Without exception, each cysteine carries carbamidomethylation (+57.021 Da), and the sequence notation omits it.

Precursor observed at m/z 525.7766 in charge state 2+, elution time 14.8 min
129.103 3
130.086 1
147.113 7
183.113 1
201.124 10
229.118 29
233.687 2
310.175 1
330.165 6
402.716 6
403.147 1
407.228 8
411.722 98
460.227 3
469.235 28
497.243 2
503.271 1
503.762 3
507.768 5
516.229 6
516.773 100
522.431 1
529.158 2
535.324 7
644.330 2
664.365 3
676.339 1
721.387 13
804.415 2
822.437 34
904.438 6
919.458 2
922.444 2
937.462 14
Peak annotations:
* 147.113 = y1 +K
* 310.175 = y2 +Y
* 407.228 = y3 +P
* 535.324 = y4 +K
* 664.365 = y5 +E
* 721.387 = y6 +G
* 822.437 = y7 +T
* 411.722 = y7++
* 937.462 = y8 +D
* 469.235 = y8++
* 229.118 = b2 +ID
* 330.165 = b3 +T
* 516.229 = b5 +GE
* 644.330 = b6 +K
* 904.438 = b8 +PY
* 129.103 = y1-H2O
* 130.086 = y1-NH3
* 804.415 = y7-H2O
* 402.716 = y7-H2O++
* 919.458 = y8-H2O
* 460.227 = y8-H2O++
* 201.124 = a2
* 516.773 = precursor-H2O++
* 403.147 = internal DTGE
Assignment: IDTGEKPYK
ID confidence: high
Alternative assignments: nothing close
PTMs: none
Formula: C47H75N11O16
Precursor error: -0.6 ppm
Intensity explained: 95%
Neutral mass: 1049.539 Da
Order taken from the database: none

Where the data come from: Sample details: run type: standard. The technique used to fragment the peptides was HCD. No biological sample was used; the peptides were synthesised.